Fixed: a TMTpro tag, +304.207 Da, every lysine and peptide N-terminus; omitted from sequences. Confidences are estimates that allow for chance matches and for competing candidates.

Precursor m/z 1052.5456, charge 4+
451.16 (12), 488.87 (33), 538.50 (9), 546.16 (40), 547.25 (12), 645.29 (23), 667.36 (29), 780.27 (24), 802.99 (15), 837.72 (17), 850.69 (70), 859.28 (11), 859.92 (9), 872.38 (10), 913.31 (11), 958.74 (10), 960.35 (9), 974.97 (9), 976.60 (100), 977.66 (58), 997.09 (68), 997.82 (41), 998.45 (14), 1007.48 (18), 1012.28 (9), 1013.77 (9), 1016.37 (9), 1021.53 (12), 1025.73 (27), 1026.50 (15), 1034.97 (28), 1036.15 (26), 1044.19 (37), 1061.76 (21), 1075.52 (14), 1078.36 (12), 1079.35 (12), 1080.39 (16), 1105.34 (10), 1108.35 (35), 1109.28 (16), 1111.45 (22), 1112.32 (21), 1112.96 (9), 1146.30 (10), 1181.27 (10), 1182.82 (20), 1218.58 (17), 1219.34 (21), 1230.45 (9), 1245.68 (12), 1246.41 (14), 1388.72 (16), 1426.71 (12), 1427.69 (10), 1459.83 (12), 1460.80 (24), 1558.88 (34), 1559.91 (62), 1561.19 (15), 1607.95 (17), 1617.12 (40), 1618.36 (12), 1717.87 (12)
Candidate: NGQESGVEIGIDTIQFGAPASNGNENEVVPVLSEK
Assignment confidence: 90%
Competing matches: none in contention
Elemental formula: C169[13C]14H294N44[15N]4O64
Error: -1.1 ppm
Intensity explained: 37%
From protein: Protein PRRC2C (Prrc2c, Q3TLH4)
Position in protein: 1993-2027
Organism: Mus musculus
Neutral mass: 4206.153 Da
Stretches of unproven order: N1-E8, G10-I11, D12-F16, P19-V28, P30-V31, S33-E34
Fragment ions: 976.60: y6 | 997.09: b16(2+) | 977.66: y6+i | 1044.19: y17(2+) | 1108.35: y19(2+) | 488.87: y6(2+) or b7(2+) | 667.36: y3 | 1025.73: b17(2+) | 780.27: y4 | 1218.58: b9 | 1388.72: b11 | 1075.52: y7 | 1717.87: y13 or b14 | 1245.68: y21(2+) or b22(2+) | 451.16: y1 | 1105.34: b8 | 538.50: y7(2+)

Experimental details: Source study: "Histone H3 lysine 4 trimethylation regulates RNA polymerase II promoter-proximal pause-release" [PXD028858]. Taxon: Mus musculus. Experimental condition: strain: E14 embryonic stem cells, DPY30-mAID; material: cells; extract: immunoprecipitate; mixed conditions: vehicle (DMSO) 0 h and auxin 8 h; anti-RNA polymerase II and IgG control pull-downs. Enzyme: trypsin. Fragmentation: CID; instrument: Orbitrap Fusion Lumos. Fragment masses are of low resolution, good to about 0.5 m/z.